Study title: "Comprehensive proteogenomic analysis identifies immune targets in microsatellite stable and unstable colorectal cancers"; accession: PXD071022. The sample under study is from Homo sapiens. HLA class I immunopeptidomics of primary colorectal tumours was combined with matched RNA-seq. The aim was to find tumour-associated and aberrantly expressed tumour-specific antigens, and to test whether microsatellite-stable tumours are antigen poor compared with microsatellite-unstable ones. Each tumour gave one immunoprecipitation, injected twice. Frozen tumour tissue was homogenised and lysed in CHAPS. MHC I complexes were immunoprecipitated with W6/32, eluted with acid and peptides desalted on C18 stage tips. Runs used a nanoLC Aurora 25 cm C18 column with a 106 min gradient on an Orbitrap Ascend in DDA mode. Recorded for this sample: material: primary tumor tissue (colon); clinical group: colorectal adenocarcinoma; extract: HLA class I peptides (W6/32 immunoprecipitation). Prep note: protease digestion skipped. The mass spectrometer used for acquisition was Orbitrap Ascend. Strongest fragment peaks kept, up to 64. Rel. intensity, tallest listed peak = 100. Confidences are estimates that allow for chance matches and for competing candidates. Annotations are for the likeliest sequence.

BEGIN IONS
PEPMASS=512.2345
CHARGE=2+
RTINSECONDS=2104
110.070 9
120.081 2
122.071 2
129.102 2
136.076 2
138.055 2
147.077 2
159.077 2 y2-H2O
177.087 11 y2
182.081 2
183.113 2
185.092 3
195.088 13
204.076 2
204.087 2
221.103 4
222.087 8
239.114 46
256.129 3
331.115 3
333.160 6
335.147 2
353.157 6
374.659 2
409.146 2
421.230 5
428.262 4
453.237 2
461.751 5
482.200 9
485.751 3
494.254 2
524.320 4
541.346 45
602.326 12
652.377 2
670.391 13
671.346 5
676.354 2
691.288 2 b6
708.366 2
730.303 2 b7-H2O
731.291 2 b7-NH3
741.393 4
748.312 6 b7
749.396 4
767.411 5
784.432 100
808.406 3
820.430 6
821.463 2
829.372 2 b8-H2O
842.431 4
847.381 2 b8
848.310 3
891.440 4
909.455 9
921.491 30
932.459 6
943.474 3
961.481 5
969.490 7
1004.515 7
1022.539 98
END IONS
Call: QVM(ox)QGMGVSA 50%; QVMQGM(ox)GVSA 40%
Positional isomers that this scan does not fully resolve.
From protein: Heterogeneous nuclear ribonucleoprotein F (HNRNPF, P52597); Position in protein: 375-384; Protein's organism: Homo sapiens; Measured neutral mass: 1022.454 Da
Another precursor seems to contribute: THNEPGVRL [z=2] - b2 239.114, b3 353.157, b4 482.200, y5 541.346, y6 670.391, y7 784.432, b8 891.440, y8 921.491